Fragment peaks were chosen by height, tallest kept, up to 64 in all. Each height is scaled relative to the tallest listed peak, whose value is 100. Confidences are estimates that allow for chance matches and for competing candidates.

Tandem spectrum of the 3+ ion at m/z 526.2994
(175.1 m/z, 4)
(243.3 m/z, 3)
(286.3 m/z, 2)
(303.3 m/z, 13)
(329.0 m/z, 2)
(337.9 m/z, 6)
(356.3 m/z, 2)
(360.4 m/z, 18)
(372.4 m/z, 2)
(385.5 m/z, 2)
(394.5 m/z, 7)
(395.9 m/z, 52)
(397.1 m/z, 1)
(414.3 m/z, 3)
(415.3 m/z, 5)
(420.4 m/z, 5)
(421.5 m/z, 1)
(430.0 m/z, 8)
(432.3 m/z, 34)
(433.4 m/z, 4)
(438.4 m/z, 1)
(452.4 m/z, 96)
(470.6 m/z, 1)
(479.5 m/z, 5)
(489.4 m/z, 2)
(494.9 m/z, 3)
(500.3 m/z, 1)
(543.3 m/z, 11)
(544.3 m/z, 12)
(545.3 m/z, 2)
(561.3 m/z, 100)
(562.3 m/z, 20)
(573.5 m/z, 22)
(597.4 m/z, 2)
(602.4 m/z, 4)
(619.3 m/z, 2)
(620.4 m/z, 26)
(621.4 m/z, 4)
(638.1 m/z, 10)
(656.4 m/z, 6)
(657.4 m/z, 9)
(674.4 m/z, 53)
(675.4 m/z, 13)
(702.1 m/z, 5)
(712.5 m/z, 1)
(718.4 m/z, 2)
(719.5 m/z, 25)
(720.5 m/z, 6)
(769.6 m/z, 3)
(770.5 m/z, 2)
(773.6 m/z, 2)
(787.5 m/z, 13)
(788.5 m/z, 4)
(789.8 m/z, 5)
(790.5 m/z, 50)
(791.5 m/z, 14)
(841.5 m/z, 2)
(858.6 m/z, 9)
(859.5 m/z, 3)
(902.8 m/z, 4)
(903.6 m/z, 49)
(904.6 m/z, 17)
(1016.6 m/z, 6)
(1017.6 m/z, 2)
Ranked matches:
  (+304.21)-DSLVALLEEQR - 99%
PTMs: an iTRAQ 8-plex tag on the N-terminus; Chemical formula: C61[13C]7H117N18[15N]O23; Theoretical neutral mass: 1575.8775 Da; Bonds covered: 9 of 10; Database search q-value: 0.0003; Stretches of unproven order: S2-L3
Marked peaks:
| m/z | ion |
|---|---|
| 175.1 | y1 |
| 303.3 | y2 |
| 432.3 | y3 |
| 561.3 | y4 |
| 674.4 | y5 |
| 337.9 | y5²⁺ |
| 787.5 | y6 |
| 394.5 | y6²⁺ |
| 858.6 | y7 |
| 430.0 | y7²⁺ |
| 479.5 | y8²⁺ |
| 420.4 | b1 |
| 620.4 | b3 |
| 719.5 | b4 |
| 360.4 | b4²⁺ |
| 790.5 | b5 |
| 395.9 | b5²⁺ |
| 903.6 | b6 |
| 452.4 | b6²⁺ |
| 1016.6 | b7 |
| 573.5 | b8²⁺ |
| 638.1 | b9²⁺ |
| 702.1 | b10²⁺ |
| 414.3 | y3-H2O |
| 415.3 | y3-NH3 |
| 543.3 | y4-H2O |
| 544.3 | y4-NH3 |
| 656.4 | y5-H2O |
| 657.4 | y5-NH3 |
| 385.5 | y6-H2O²⁺ |
| 841.5 | y7-NH3 |
| 602.4 | b3-H2O |
| 421.5 | b1 isotope |
| 433.4 | y3 isotope |
| 545.3 | y4-NH3 isotope |
| 562.3 | y4 isotope |
| 621.4 | b3 isotope |
| 675.4 | y5 isotope |
| 720.5 | b4 isotope |
| 788.5 | y6 isotope |
| 791.5 | b5 isotope |
| 859.5 | y7 isotope |
| 904.6 | b6 isotope |
| 1017.6 | b7 isotope |

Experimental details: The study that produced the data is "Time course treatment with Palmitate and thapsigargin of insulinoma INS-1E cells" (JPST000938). Organism: Rattus rattus. Recorded for this sample: material: INS-1E insulinoma cells; strain: INS-1E. Peptides were produced with trypsin as the protease. Precursors were fragmented using CID; instrument: LTQ Orbitrap Velos. Expect fragment mass errors of up to 0.5 m/z.